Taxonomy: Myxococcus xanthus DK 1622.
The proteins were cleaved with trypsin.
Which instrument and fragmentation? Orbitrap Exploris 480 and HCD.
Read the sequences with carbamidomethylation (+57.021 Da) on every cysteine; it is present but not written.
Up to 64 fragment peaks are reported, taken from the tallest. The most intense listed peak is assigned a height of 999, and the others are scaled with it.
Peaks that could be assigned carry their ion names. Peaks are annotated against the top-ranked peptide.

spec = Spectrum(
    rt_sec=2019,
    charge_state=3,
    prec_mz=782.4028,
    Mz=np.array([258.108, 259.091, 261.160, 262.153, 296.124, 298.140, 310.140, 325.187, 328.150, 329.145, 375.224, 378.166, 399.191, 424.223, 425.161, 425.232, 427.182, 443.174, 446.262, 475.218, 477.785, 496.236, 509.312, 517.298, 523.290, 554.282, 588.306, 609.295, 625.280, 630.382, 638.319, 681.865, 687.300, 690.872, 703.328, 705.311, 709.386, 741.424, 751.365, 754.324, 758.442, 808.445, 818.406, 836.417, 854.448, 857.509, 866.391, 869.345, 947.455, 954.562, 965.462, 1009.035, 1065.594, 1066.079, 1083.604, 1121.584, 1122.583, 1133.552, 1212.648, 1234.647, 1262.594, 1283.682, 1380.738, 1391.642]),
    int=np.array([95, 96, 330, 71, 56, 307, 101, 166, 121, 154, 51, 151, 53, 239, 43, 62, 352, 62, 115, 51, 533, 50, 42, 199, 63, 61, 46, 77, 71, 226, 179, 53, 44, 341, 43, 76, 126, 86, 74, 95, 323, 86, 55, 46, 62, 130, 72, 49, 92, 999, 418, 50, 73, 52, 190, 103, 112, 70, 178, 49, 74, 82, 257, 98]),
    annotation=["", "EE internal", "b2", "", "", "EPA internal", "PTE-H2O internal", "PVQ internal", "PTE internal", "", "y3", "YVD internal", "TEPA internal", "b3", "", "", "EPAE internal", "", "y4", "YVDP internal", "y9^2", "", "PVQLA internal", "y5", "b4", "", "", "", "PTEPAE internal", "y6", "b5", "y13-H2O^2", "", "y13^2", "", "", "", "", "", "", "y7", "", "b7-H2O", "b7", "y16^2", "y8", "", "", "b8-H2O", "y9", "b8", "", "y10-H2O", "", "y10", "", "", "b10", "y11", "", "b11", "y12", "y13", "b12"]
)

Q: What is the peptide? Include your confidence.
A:
1. FLYVDPTEPAEEPVQLAAEVK [99%]